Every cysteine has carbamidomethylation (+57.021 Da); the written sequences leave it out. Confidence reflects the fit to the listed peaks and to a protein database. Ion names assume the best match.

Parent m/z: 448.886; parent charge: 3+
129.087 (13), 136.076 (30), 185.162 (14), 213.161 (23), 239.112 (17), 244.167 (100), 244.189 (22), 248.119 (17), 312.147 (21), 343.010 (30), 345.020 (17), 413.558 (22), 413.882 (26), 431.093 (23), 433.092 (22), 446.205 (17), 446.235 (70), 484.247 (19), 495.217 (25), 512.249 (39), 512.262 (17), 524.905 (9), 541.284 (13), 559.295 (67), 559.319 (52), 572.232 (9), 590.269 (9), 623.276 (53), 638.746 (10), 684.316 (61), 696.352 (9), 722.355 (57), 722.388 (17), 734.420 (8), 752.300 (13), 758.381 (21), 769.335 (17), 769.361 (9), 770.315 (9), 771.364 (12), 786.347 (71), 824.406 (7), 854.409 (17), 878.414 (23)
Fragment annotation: 136.076 is Y immonium | 239.112 is b2 | 244.167 is y2 | 248.119 is b4^2 | 312.147 is b5^2 | 446.235 is y4 | 495.217 is b4 | 541.284 is y5-H2O | 559.319 is y5 | 623.276 is b5 | 722.388 is y6 | 769.335 is b6-NH3 | 786.347 is b6
Suggested sequence: THQQQYLSDPK - high, 99%
Modifications: none
Matched intensity: 44%
Backbone bonds with an ion: 6 of 10
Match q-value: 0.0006
Order not fixed by the main ion series: T1-H2, S8-D9, P10-K11

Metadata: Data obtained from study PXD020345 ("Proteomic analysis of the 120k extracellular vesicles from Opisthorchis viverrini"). Sample species: Opisthorchis viverrini. The sample: material: 120k extracellular vesicles from adult worm excretory/secretory products; medium: RPMI 1640 with 1% glucose; extract: intravesicular cargo proteins (sonication release); fraction: gel slice 4. Proteins were proteolysed with trypsin. Run on TripleTOF 6600.